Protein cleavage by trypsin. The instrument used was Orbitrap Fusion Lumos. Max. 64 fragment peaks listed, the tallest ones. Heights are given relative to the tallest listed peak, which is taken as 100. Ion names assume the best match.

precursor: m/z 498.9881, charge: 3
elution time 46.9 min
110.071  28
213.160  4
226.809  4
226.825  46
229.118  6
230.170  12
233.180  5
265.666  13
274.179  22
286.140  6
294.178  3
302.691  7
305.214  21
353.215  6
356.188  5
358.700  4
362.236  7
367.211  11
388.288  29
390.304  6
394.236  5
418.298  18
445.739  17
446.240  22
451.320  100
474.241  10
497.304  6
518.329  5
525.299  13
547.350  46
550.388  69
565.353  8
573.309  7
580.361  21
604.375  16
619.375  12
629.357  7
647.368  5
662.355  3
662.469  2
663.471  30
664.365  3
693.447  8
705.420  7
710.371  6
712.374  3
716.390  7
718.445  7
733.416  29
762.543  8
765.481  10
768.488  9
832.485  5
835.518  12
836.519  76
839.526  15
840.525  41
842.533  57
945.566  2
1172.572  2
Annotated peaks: 265.666 (b2-17^2+), 274.179 (b2^2+), 286.140 (int(GEV)), 294.178 (b3-17^2+), 302.691 (b3^2+), 305.214 (whole tag), 358.700 (b4-17^2+), 367.211 (b4^2+), 451.320 (y1), 547.350 (b2), 550.388 (y2), 604.375 (b3), 619.375 (int(K[TMTpro]GE)), 663.471 (y3), 705.420 (a4), 716.390 (b4-17), 718.445 (int(K[TMTpro]GEV)), 733.416 (b4), 762.543 (y4), 832.485 (b5), 945.566 (b6)
Proposed peptide: NK[TMTpro]GEVLVK[TMTpro]
Confidence in the match: confident, 99%
PTMs: a TMTpro tag on K2 and a TMTpro tag on K8
Formula: C55[13C]14H121N13[15N]4O18
Monoisotopic mass: 1493.9427 Da
Protein: YCE I like family protein (Bd2001, Q6MLK7)
Position in protein: 118-125
Protein's organism: Bdellovibrio bacteriovorus